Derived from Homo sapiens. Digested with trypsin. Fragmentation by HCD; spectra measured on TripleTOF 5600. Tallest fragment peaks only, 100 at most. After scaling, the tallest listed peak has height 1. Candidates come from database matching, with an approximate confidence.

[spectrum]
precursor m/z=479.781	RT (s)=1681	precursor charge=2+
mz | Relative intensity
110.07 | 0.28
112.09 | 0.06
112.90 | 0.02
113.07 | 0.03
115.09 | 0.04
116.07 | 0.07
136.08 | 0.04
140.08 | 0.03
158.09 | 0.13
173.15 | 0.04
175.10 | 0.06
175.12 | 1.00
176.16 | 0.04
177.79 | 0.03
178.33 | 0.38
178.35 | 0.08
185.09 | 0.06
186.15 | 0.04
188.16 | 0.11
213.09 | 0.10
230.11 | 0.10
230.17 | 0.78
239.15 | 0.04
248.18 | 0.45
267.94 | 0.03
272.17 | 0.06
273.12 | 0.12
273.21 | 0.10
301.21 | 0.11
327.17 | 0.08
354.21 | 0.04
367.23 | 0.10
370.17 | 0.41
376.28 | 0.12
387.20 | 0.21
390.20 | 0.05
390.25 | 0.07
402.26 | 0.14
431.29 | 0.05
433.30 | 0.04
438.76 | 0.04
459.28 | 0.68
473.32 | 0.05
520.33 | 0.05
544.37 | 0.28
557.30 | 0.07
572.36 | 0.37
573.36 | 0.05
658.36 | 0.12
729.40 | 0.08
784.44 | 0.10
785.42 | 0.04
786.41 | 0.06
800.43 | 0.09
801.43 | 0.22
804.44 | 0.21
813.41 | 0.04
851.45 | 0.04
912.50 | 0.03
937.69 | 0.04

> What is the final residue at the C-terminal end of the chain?
R (arginine).

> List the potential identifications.
(tmt)-ATGIPDR, probability 95%

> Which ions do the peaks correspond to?
* 175.12 = y1
* 387.20 = y3
* 557.30 = y5
* 658.36 = y6
* 301.21 = b1
* 402.26 = b2
* 459.28 = b3
* 572.36 = b4
* 784.44 = b6
* 158.09 = y1-NH3
* 273.12 = y2-NH3
* 370.17 = y3-NH3
* 273.21 = a1
* 431.29 = a3
* 544.37 = a4
* 185.09 = int. PD-CO
* 213.09 = int. PD
* 112.09 = imm R-NH3
* 230.17 = tag ion

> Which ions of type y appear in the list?
y1, y3, y5 and y6.

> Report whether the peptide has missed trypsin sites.
It has none.

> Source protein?
Immunoglobulin kappa variable 3D-20 (IGKV3D-20, A0A0C4DH25), residues 76 to 82 (not unique: other genes encoding it, 1).